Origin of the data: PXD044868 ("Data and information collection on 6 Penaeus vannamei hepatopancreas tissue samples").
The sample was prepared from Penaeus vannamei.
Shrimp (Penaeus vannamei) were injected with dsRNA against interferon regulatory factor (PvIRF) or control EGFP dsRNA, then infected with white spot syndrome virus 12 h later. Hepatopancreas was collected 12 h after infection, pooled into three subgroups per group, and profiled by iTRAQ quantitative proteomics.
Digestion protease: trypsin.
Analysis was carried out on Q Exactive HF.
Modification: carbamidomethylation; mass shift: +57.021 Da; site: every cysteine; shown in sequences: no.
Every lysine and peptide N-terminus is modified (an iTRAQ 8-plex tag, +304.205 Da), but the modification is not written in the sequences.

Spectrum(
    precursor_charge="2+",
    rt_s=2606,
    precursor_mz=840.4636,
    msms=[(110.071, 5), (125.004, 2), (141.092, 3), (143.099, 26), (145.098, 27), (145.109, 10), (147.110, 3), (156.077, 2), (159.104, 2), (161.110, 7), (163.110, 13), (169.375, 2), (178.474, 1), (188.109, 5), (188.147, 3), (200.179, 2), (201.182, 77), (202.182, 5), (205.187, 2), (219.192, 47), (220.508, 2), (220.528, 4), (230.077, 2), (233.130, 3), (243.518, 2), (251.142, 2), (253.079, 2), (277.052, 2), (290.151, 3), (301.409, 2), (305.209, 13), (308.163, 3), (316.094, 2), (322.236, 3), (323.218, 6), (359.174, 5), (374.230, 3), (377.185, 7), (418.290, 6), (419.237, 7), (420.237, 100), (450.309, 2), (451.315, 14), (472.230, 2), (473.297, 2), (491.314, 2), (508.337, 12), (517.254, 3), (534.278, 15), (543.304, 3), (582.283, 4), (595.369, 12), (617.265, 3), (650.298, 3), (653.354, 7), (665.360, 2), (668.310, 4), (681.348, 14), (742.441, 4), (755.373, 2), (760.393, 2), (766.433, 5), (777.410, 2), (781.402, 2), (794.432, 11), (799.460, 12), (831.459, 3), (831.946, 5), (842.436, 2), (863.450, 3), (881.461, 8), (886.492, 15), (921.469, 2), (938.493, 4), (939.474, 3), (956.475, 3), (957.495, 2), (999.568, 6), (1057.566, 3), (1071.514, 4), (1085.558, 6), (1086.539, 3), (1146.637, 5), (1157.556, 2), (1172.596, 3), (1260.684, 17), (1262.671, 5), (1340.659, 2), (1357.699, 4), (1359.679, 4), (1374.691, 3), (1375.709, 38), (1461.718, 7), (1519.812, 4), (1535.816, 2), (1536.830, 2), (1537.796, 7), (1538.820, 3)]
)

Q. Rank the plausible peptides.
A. N[+0.9840]NFLSGFSGK
Assignment confidence: very strong, 99%

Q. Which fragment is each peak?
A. cleaved tag = 305.209, b1 = 420.237, y1 = 451.315, y2-NH3 = 491.314, y2 = 508.337, b2-NH3 = 517.254, b2 = 534.278, y3 = 595.369, a3 = 653.354, b3 = 681.348, y4 = 742.441, a4 = 766.433, b4-NH3 = 777.410, b4 = 794.432, y5 = 799.460, prec-H2O++ = 831.459, prec-NH3++ = 831.946, b5-H2O = 863.450, b5 = 881.461, y6 = 886.492, b6-NH3 = 921.469, b6 = 938.493, y7 = 999.568, b7 = 1085.558, y8 = 1146.637, b8 = 1172.596, y9 = 1260.684

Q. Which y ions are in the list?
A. y1, y2, y3, y4, y5, y6, y7, y8 and y9.

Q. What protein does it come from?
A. Beta-1,3-glucan-binding protein (P81182), residues 1213 to 1222; number of other genes with the same peptide: 3.